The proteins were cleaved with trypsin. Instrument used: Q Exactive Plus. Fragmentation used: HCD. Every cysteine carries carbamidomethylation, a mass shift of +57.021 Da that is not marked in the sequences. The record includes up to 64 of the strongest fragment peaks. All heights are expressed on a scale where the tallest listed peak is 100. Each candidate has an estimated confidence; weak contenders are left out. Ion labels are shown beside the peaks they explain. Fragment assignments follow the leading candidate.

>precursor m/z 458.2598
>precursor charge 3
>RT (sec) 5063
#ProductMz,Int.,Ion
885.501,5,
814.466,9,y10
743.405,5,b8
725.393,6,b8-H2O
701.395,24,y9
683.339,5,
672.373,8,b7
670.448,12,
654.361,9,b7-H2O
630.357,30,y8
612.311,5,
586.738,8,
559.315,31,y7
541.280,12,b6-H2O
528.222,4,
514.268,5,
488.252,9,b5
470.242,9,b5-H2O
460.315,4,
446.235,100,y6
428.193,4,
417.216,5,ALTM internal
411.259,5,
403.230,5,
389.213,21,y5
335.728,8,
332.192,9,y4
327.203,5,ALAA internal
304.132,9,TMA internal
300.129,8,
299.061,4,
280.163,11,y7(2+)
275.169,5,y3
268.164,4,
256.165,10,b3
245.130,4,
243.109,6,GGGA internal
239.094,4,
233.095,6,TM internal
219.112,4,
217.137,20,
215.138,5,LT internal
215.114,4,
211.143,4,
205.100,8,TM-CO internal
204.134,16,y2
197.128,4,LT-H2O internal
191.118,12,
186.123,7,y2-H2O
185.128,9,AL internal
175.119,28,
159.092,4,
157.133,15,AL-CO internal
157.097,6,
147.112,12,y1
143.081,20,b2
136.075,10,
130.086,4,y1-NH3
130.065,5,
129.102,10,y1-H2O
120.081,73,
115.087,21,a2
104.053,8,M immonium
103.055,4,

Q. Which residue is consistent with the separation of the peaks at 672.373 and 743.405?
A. Here the gap is 71.032, a match for alanine (A) with its residue mass of 71.037.

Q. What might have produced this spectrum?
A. AALTMALAAIGGGAGK
Confidence: 0.99

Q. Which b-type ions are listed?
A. b2, b3, b5, b7 and b8.

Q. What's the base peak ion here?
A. That peak, m/z 446.235, is y6: the last 6 residues (GGGAGK), charge 1+.